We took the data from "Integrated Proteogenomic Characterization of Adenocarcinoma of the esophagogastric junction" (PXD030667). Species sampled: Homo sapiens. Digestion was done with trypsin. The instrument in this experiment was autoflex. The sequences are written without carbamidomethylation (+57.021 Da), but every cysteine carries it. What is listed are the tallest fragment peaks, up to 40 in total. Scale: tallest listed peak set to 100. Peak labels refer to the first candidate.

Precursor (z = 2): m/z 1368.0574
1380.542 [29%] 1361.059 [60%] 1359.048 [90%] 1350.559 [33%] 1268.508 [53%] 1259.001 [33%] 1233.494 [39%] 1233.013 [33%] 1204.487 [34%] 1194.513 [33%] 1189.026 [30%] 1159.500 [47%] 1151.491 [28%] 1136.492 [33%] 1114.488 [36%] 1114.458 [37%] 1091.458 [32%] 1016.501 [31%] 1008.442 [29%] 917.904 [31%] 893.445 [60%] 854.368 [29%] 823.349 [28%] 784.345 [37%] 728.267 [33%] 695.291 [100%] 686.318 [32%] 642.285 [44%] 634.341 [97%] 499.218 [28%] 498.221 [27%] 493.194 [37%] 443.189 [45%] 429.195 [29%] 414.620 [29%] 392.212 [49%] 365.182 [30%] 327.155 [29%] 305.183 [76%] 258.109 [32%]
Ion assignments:
305.183 y3+
392.212 y4+
634.341 y6+
1136.492 y10+
784.345 b9+
1259.001 y25-H2O++
695.291 b8-H2O+
823.349 b10-H2O+
1008.442 b12-H2O+
1359.048 precursor-H2O++
258.109 int. EAG
Match: AEAGPESAAGGQEEEEGEDEEELSGTK
Chance of being right: 60%
Measured neutral mass: 2734.100 Da